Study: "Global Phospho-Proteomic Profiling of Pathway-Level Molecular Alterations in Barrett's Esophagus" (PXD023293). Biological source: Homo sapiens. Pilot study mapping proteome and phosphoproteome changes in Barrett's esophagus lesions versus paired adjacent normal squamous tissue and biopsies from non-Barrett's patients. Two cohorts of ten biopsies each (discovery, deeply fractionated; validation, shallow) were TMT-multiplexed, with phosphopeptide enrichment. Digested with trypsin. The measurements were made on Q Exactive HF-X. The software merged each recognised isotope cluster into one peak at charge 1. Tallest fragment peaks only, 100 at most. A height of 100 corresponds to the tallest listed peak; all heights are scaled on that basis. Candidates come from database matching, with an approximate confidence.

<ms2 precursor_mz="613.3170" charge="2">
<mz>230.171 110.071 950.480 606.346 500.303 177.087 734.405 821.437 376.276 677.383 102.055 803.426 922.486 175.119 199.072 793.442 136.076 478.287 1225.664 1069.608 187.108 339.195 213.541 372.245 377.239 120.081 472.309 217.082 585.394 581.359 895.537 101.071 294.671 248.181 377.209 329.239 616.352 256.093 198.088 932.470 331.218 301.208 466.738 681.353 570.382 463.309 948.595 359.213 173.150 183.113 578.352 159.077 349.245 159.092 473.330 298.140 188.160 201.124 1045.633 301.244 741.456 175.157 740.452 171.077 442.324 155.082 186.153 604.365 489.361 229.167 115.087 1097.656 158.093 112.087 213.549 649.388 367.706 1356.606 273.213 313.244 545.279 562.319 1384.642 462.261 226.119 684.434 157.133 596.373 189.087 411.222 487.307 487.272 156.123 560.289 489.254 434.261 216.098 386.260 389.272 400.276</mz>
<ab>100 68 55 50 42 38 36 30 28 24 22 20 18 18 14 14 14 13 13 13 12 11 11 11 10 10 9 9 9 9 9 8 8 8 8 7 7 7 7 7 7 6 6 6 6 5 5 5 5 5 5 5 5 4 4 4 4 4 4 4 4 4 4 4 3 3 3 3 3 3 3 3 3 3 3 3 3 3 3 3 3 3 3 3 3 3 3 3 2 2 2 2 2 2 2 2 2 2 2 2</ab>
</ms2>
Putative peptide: (tmt)-FTQAGSEVSA
Estimated confidence: very high, 99%
Runners-up: none close
Error: +0.4 ppm
Intensity explained: 47%
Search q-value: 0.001
Source protein: ATP synthase F(1) complex subunit beta, mitochondrial (ATP5F1B, P06576)
Protein positions: 311-320
Taxon: Homo sapiens
Neutral mass: 1224.619 Da
Cleavage: one end was not made by the enzyme
Stretches of unproven order: S9-A10
Fragment ions:
mz,ion
101.071,Q immonium
102.055,E immonium
120.081,F immonium
159.077,y2-H2O
177.087,y2
198.088,int AGS-H2O
216.098,int AGS
230.171,cleaved tag
349.245,a1
377.239,b1
478.287,b2
578.352,a3
606.346,b3
649.388,a4
677.383,b4
734.405,b5
793.442,a6
803.426,b6-H2O
821.437,b6
922.486,a7
932.470,b7-H2O
950.480,b7